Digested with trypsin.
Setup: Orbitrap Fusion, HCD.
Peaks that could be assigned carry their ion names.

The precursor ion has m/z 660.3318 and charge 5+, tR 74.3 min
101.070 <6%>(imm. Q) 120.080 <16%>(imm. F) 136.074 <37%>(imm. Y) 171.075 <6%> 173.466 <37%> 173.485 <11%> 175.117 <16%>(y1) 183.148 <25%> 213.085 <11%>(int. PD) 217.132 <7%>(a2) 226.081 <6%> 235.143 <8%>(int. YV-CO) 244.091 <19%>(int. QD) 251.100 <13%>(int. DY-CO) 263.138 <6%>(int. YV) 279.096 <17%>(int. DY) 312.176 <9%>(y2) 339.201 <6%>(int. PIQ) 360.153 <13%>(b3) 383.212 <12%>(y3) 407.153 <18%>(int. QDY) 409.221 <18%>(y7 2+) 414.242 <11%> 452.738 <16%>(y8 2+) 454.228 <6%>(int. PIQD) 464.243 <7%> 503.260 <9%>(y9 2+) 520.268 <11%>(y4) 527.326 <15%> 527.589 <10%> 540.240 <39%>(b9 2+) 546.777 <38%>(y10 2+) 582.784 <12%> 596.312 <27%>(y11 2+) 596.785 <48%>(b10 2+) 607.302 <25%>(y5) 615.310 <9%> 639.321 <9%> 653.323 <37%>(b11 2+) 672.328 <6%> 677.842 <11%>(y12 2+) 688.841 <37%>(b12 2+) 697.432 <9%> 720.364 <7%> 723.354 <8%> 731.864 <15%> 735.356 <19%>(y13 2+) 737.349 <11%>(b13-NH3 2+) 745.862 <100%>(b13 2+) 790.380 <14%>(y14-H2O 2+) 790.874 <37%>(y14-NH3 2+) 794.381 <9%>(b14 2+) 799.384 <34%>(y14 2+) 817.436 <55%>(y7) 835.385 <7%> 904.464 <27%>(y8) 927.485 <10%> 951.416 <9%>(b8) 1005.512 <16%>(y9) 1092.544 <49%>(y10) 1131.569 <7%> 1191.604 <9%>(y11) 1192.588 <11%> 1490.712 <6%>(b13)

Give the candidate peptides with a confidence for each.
{"FPDPVEEHQILANPIQDYVSTSPISHAHR": "very strong"}

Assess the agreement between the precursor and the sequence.
The m/z should be 660.3316 in theory, so the error is +0.4 ppm.